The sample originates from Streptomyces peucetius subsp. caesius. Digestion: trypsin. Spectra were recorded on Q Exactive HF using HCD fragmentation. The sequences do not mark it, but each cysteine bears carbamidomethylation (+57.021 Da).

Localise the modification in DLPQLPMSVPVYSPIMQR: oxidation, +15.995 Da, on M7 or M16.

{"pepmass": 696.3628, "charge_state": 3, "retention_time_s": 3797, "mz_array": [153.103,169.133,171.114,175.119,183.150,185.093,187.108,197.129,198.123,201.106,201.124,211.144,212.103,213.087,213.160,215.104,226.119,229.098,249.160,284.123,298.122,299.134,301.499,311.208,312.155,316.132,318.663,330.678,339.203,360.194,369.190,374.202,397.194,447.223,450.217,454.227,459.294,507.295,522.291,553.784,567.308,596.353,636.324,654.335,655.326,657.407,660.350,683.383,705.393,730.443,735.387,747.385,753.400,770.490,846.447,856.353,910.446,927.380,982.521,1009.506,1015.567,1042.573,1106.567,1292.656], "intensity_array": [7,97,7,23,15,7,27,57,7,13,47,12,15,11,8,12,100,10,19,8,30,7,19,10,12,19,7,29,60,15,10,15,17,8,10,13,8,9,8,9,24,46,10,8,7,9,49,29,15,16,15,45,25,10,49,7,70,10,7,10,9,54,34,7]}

M16 is the site: DLPQLPMSVPVYSPIM(ox)QR. Ion evidence (y_5+ at 660.350, y_6+ at 747.385 and y_7+ at 910.446) fits M16, not M7.

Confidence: 99%
Matched peaks: y_1+ (175.119) | a_2+ (201.124) | internal PMS-H2O (298.122) | internal PMS (316.132) | y_5++ (330.678) | internal LPQ (339.203) | internal PVY (360.194) | y_6++ (374.202) | internal PVYS (447.223) | y_3+ (450.217) | b_4+ (454.227) | y_9++ (553.784) | b_5+ (567.308) | y_5-CH4SO+ (596.353) | y_5+ (660.350) | y_6-CH4SO+ (683.383) | y_6+ (747.385) | y_7-CH4SO+ (846.447) | y_7+ (910.446) | y_8+ (1009.506) | y_9-CH4SO+ (1042.573) | y_9+ (1106.567) | y_11+ (1292.656)